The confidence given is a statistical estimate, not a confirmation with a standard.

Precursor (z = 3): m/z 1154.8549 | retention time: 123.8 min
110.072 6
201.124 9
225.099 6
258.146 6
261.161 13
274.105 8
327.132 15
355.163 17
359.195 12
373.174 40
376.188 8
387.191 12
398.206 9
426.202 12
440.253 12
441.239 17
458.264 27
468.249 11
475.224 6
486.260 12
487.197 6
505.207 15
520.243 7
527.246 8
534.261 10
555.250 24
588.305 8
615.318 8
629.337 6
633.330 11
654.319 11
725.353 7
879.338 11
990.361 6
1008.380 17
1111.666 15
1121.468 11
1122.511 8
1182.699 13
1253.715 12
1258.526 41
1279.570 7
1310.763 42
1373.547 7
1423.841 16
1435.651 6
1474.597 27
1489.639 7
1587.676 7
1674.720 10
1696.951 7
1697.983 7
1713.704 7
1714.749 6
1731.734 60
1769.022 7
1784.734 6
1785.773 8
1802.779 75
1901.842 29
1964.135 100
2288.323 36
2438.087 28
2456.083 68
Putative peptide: VGTDIFLC(cam)TPDNVEVAGSITDHIENMEHSFD
Match probability: 99%
Formula: C148H224N38O54S2
Matched intensity: 61%
Protein match: Cell division protein SepF (sepF, Q9ZHA2)
Position in protein: 157-187
Protein's organism: Staphylococcus aureus
Explained peaks:
imm. H 110.072
internal SI 201.124
internal HS 225.099
b3 258.146
internal IF 261.161
internal GTD 274.105
internal PDN 327.132
b4-H2O 355.163
internal GSIT 359.195
b4 373.174
internal DIF 376.188
internal GTDI 387.191
internal PDNV 426.202
a5 458.264
b5-H2O 468.249
b5 486.260
y4-H2O 487.197
y4 505.207
b6-H2O 615.318
b6 633.330
y7 879.338
y8-H2O 990.361
y8 1008.380
y9 1121.468
y20 2+ 1122.511
y10 1258.526
y11 1373.547
y12 1474.597
y13 1587.676
y14 1674.720
y15 1731.734
y16 1802.779
y17 1901.842
y22-H2O 2438.087
y22 2456.083

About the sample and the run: The sample is from Staphylococcus aureus. The digestion used trypsin. Instrument | Orbitrap Fusion Lumos.